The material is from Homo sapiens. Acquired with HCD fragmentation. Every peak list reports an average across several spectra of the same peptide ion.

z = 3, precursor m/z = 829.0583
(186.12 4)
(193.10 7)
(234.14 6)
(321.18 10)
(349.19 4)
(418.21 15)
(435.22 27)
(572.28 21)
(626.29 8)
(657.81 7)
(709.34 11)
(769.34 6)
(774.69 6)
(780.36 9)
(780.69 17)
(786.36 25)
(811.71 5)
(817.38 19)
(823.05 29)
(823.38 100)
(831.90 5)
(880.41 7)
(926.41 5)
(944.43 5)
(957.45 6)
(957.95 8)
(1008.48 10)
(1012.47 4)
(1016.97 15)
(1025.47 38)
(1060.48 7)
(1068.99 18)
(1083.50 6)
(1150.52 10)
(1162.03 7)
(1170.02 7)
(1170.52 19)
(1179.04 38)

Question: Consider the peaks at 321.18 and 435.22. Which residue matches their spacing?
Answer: Gap of 114.04 observed, consistent with residue mass 114.04 for asparagine (N).

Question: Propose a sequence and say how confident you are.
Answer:
* KGYSPTHREEEYGKNHHNSSK: 99%

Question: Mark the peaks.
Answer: 186.12 b2; 234.14 y2; 321.18 y3; 349.19 b3; 418.21 b4-H2O; 435.22 y4; 572.28 y5; 657.81 b11(2+); 709.34 y6; 786.36 y20(3+); 823.05 precursor-H2O(3+); 823.38 y7; 831.90 b14(2+); 880.41 b15-NH3(2+); 926.41 y15(2+); 957.45 b16(2+); 957.95 b16(2+)+i; 1008.48 y9; 1016.97 b17-H2O(2+); 1025.47 y17(2+); 1060.48 y18-NH3(2+); 1068.99 y18(2+); 1150.52 y19(2+); 1170.02 b20(2+); 1170.52 y20-NH3(2+); 1179.04 y20(2+)